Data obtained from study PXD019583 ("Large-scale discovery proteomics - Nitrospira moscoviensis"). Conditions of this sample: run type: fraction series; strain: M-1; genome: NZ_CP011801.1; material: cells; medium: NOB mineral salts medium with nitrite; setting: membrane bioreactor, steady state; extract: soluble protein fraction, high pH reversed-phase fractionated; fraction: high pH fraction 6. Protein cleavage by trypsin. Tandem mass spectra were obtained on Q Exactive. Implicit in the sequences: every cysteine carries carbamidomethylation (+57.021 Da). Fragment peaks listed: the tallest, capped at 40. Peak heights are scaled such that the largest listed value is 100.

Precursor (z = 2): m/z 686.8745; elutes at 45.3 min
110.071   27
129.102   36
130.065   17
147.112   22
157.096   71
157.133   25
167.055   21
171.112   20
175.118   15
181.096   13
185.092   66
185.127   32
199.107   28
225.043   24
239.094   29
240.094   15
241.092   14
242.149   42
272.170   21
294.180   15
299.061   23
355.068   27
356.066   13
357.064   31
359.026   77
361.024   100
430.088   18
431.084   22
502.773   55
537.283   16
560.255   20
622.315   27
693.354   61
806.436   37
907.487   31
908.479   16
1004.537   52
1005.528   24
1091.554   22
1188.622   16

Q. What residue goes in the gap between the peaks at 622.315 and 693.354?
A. Observed 71.039, residue mass 71.037, matched to alanine (A).

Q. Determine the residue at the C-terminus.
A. K, that is, lysine.

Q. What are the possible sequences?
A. IAPSPTLAMTATAK
Match confidence: very high
Also possible: none in contention

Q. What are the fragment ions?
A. 147.112 y1 +K; 622.315 y6; 693.354 y7 +A; 806.436 y8 +L; 907.487 y9 +T; 1004.537 y10 +P; 502.773 y10^2+; 1188.622 y12 +PS; 185.127 b2 +IA; 129.102 y1-H2O; 537.283 y11-H2O^2+; 157.133 a2

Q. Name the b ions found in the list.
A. b2.

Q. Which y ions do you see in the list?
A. y1, y6, y7, y8, y9, y10 and y12.

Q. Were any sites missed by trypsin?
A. Zero.